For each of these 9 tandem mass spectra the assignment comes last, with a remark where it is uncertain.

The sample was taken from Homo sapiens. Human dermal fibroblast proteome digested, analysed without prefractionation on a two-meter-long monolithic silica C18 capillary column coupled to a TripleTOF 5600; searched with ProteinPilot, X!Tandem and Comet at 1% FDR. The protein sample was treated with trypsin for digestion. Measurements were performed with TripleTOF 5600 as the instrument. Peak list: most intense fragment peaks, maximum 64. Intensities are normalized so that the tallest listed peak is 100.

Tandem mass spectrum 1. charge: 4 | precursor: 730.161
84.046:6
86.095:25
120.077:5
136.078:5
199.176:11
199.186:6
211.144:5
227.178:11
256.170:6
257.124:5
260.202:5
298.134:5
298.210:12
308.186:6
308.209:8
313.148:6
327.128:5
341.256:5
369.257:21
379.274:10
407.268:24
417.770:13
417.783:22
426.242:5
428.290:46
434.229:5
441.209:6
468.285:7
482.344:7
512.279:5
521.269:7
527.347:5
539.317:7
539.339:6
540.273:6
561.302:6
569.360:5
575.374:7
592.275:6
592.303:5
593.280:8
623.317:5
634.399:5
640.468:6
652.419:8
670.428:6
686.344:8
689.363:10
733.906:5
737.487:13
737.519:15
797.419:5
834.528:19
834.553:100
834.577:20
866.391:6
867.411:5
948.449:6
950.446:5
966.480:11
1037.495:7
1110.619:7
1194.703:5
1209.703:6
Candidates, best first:
#1 LIAALSTPSQQVQESVASC(cam)LPPLVPAIK | probable, 90%
Source protein: Stalled ribosome sensor GCN1 (GCN1, Q92616)
Location: 1344-1371
Order not fixed by the main ion series: P8-Q11, Q13-A17, S18-L20, P22-L23, P25-A26, I27-K28
Matched peaks: 260.202 y2 | 428.290 y4 | 527.347 y5 | 737.487 y7 | 834.553 y8 | 417.770 y8++ | 1194.703 y11 | 227.178 b2 | 298.210 b3 | 369.257 b4 | 482.344 b5 | 569.360 b6 | 670.428 b7 | 1110.619 b11 | 1209.703 b12 | 652.419 b7-H2O | 199.186 a2 | 341.256 a4 | 407.268 int PPLV | 441.209 int PSQQ | 84.046 imm(E-H2O) | 86.095 imm(L/I)

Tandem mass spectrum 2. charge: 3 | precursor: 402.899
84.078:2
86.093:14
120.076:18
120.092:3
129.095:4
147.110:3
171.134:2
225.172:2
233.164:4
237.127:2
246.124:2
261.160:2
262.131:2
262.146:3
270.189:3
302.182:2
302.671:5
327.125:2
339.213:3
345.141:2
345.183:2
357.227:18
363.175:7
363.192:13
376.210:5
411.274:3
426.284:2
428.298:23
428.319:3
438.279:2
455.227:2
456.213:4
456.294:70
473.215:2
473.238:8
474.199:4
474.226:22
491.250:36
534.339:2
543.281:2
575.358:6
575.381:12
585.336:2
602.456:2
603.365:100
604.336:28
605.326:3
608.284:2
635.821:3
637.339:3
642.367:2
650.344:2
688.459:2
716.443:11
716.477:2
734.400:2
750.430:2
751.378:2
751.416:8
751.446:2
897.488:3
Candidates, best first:
#1 RISVFIQTDK | confident, 99%
Source protein: CD109 antigen (CD109, Q6YHK3)
Location: 128-137
Order not fixed by the main ion series: R1-I2
Matched peaks: 147.110 y1 | 262.146 y2 | 363.192 y3 | 491.250 y4 | 246.124 y4++ | 604.336 y5 | 302.671 y5++ | 751.416 y6 | 376.210 y6++ | 270.189 b2 | 357.227 b3 | 456.294 b4 | 603.365 b5 | 302.182 b5++ | 716.443 b6 | 345.183 y3-H2O | 473.238 y4-H2O | 474.226 y4-NH3 | 237.127 y4-H2O++ | 339.213 b3-H2O | 438.279 b4-H2O | 428.298 a4 | 233.164 int FI-CO | 261.160 int FI | 345.141 int QTD

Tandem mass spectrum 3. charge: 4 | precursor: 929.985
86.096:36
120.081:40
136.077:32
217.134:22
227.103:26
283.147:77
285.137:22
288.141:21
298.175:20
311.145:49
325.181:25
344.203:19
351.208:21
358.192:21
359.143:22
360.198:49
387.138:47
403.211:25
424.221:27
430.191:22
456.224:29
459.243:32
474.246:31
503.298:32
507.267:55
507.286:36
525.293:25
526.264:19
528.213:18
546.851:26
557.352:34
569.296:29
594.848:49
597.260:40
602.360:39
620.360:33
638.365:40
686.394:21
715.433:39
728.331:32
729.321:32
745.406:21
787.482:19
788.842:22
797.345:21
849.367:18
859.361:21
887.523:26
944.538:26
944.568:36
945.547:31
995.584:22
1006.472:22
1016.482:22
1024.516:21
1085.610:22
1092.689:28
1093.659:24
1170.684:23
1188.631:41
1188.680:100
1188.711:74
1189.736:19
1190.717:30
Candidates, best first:
#1 FYLTLPEC(cam)PLMSDSNNFTTIAIPFGTALVNLEK | possible, 60%
Matched peaks: 602.360 y5 | 715.433 y6 | 887.523 y8 | 944.538 y9 | 1188.680 y11 | 424.221 b3 | 638.365 b5 | 507.267 b4-H2O | 1006.472 b8-H2O | 283.147 a2 | 86.096 imm(L/I) | 120.081 imm(F) | 136.077 imm(Y)

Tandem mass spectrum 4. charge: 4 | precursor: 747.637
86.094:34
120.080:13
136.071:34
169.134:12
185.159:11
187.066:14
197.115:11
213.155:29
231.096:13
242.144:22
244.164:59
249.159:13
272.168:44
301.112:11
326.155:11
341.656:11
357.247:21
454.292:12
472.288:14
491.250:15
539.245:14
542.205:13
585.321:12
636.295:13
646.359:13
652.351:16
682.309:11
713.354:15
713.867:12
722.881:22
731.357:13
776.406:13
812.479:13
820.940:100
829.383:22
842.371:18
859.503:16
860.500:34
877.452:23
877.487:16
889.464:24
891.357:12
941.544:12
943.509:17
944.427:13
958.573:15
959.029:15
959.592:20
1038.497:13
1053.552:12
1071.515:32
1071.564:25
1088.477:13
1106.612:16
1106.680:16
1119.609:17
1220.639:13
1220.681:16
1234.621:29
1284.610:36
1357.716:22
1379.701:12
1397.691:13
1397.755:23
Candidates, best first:
#1 LVIQSTGGGEEYLPVSHTC(cam)FNLLDLPK | probable, 90%
Source protein: Probable E3 ubiquitin-protein ligase HERC4 (HERC4, Q5GLZ8)
Location: 1007-1033
Order not fixed by the main ion series: L1-E11, P14-S16, C19-F20, N21-D24, P26-K27
Matched peaks: 244.164 y2 | 357.247 y3 | 812.479 y7 | 1119.609 y9 | 1220.639 y10 | 1357.716 y11 | 820.940 y14++ | 877.452 y15++ | 585.321 y15+++ | 1071.515 b11 | 941.544 y8-H2O | 713.867 y12-H2O++ | 301.112 int GGGE | 86.094 imm(L/I) | 120.080 imm(F)

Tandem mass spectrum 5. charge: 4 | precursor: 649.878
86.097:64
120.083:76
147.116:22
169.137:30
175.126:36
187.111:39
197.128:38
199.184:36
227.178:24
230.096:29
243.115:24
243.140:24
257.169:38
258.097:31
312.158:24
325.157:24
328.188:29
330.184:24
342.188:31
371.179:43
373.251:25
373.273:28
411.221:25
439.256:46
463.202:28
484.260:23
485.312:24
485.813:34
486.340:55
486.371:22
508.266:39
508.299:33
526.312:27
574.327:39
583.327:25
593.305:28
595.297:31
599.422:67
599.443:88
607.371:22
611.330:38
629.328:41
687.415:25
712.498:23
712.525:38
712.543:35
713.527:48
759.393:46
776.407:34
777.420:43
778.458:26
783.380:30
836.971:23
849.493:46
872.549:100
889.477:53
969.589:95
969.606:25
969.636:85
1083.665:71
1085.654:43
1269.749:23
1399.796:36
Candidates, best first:
#1 QNVSSLFLPVIESVNPC(cam)LILVVR | probable, 90%
Source protein: Probable E3 ubiquitin-protein ligase HERC4 (HERC4, Q5GLZ8)
Location: 692-714
Order not fixed by the main ion series: Q1-L6, P9-E12, S13-N15, V21-R23
Matched peaks: 373.251 y3 | 486.340 y4 | 599.422 y5 | 712.498 y6 | 872.549 y7 | 969.589 y8 | 1269.749 y11 | 629.328 b6 | 776.407 b7 | 889.477 b8 | 325.157 b3-NH3 | 439.256 int PVIE | 484.260 int PC(cam)LI | 86.097 imm(L/I) | 120.083 imm(F)

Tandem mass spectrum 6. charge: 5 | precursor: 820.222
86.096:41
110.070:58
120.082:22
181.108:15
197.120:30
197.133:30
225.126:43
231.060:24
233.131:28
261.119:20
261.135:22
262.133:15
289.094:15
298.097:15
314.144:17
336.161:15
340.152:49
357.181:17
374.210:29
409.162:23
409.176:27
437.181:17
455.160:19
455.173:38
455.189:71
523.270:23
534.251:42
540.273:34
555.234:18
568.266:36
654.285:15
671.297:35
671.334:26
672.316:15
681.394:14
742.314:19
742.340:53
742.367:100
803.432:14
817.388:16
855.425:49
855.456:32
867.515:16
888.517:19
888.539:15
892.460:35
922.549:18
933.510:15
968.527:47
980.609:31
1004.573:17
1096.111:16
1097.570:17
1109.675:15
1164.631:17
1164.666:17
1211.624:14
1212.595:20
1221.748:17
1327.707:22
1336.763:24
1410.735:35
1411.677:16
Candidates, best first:
#1 (pyro)-QIDDILSVASVRPAVLQVEC(cam)HPYLAQNELIAHC(cam)QAR | probable, 90%
Source protein: Aldo-keto reductase family 1 member A1 (AKR1A1, P14550)
Location: 168-203
Order not fixed by the main ion series: Q1-I2, L6-H21, P22-Q26, Q34-R36
Matched peaks: 374.210 y3 | 534.251 y4 | 671.297 y5 | 336.161 y5++ | 742.340 y6 | 855.425 y7 | 968.527 y8 | 1097.570 y9 | 1211.624 y10 | 892.460 y15++ | 225.126 b2 | 340.152 b3 | 455.173 b4 | 568.266 b5 | 357.181 y3-NH3 | 654.285 y5-NH3 | 540.273 y9-H2O++ | 197.133 a2 | 86.096 imm(L/I) | 110.070 imm(H)

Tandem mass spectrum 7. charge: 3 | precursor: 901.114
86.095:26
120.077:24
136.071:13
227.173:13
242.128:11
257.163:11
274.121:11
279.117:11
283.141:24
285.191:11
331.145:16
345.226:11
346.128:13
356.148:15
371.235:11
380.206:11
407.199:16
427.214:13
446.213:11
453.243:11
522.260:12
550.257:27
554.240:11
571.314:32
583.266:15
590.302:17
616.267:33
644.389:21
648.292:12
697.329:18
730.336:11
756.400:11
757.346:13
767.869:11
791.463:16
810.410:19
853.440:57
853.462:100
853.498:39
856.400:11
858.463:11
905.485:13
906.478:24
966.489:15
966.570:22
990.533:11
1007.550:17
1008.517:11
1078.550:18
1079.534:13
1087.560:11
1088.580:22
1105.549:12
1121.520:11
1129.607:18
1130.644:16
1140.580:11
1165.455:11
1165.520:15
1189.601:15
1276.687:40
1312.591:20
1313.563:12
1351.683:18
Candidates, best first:
#1 C(cam)LGNGNPPPEEFLFYLPGQPEGIR | probable, 90%
Source protein: CD166 antigen (ALCAM, Q13740)
Location: 270-293
Order not fixed by the main ion series: C1-L2, N4-E11, Y15-L16, G18-Q19, P20-E21, G22-R24
Matched peaks: 345.226 y3 | 571.314 y5 | 756.400 y7 | 853.462 y8 | 1129.607 y10 | 1276.687 y11 | 274.121 b2 | 331.145 b3 | 1165.520 b11 | 1312.591 b12 | 283.141 int PGQ | 356.148 int PEE | 550.257 int PPPEE | 86.095 imm(L/I)

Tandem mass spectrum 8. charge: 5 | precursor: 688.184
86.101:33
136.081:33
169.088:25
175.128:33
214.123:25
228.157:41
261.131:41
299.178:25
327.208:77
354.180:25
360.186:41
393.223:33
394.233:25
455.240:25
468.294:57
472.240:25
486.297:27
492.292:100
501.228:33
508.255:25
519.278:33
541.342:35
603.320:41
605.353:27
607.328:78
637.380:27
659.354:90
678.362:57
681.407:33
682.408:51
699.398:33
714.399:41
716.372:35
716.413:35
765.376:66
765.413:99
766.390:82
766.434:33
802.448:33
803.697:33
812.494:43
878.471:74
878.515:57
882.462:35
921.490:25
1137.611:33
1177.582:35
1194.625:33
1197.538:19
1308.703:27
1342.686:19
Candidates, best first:
#1 NVLITSALPYVNNVPHLGNIIGC(cam)VLSADVFAR | probable, 90%
Source protein: Methionine--tRNA ligase, cytoplasmic (MARS1, P56192)
Location: 265-296
Order not fixed by the main ion series: N1-V2, I4-T5, S6-A7, P9-P15, H16-V24, F30-R32
Matched peaks: 393.223 y3 | 492.292 y4 | 607.328 y5 | 678.362 y6 | 765.376 y7 | 878.471 y8 | 921.490 y17++ | 214.123 b2 | 327.208 b3 | 541.342 b5 | 699.398 b7 | 812.494 b8 | 1177.582 y11-NH3

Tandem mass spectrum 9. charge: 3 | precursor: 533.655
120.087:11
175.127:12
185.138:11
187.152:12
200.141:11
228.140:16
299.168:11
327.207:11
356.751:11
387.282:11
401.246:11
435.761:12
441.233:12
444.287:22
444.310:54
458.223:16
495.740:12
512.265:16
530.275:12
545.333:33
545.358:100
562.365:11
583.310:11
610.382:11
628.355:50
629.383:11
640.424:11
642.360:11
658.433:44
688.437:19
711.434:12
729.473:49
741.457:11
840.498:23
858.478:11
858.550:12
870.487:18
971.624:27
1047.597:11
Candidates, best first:
#1 QVVMAVLEALTGVLR | probable, 90%
Source protein: Importin-4 (IPO4, Q8TEX9)
Location: 766-780
Order not fixed by the main ion series: Q1-V2, M4-V6, L7-E8, L10-R15
Matched peaks: 658.433 y6 | 729.473 y7 | 228.140 b2 | 327.207 b3 | 628.355 b6 | 870.487 b8 | 640.424 y6-H2O | 840.498 y8-H2O | 512.265 b5-NH3 | 200.141 a2